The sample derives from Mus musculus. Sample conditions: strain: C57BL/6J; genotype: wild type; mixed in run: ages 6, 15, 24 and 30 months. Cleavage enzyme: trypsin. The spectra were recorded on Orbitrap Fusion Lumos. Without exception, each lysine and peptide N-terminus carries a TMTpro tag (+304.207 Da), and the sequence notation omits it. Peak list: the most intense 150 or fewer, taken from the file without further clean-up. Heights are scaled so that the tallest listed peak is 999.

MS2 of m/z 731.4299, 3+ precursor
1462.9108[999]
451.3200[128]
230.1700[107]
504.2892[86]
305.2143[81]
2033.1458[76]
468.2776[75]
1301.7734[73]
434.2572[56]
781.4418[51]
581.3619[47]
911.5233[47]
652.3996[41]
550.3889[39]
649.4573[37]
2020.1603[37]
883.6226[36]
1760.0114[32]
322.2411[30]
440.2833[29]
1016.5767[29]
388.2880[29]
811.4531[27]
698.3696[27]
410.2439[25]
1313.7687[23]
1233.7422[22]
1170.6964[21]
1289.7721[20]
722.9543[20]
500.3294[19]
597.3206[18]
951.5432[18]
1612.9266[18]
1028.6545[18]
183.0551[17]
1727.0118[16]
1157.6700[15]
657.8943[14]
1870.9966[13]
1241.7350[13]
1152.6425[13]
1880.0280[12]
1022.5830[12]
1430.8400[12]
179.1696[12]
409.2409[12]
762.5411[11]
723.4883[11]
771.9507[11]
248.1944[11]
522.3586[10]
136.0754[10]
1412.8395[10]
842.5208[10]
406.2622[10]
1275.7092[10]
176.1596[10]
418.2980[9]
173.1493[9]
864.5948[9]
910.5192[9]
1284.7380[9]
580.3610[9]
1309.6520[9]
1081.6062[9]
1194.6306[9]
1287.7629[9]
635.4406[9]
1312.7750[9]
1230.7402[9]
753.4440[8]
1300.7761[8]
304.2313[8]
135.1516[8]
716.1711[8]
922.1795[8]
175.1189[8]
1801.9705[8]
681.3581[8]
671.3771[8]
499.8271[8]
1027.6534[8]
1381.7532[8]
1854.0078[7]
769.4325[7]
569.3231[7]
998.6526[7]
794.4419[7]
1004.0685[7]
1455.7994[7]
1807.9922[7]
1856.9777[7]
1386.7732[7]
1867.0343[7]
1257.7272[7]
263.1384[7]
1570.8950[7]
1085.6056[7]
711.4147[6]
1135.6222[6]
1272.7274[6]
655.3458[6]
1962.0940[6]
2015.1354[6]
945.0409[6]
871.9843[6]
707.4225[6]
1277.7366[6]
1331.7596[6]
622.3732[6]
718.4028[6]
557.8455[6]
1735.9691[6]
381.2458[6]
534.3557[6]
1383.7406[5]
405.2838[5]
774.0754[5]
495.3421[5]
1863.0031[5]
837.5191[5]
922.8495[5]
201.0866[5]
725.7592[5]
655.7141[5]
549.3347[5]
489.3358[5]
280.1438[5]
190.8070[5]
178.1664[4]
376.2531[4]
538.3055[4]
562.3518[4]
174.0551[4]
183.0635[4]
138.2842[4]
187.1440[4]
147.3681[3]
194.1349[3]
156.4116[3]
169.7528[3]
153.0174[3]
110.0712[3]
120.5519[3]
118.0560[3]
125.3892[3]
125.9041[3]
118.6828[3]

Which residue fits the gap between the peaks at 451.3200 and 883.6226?
Gap 432.3026: lysine (K) with a TMTpro tag, residue mass 432.3021.

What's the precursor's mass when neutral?
2191.268 Da, i.e. (m/z − 1.00728) × 3.

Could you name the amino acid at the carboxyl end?
That is lysine (K).

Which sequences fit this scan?
YLAEVAAGDDKK 0.99

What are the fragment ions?
y1 451.3200 | whole tag 305.2143 | b1 468.2776 | b4 781.4418 | b2 581.3619 | b3 652.3996 | y2 883.6226 | a1 440.2833 | y5 1170.6964 | b6 951.5432 | y6 1241.7350 | b7 1022.5830 | Y immonium 136.0754 | b10 1309.6520 | b9 1194.6306 | y7 1312.7750 | a4 753.4440 | reporter 135.1516 | y3++ 499.8271 | y3 998.6526 | p-NH3+++ 725.7592

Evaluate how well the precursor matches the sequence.
Against the calculated m/z of 731.4296, the error is +0.4 ppm.

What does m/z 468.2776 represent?
mz=468.2776; ion=b1; description=the first residue (Y), charge 1+

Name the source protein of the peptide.
14-3-3 protein zeta/delta (Ywhaz, P63101), residues 128 to 139.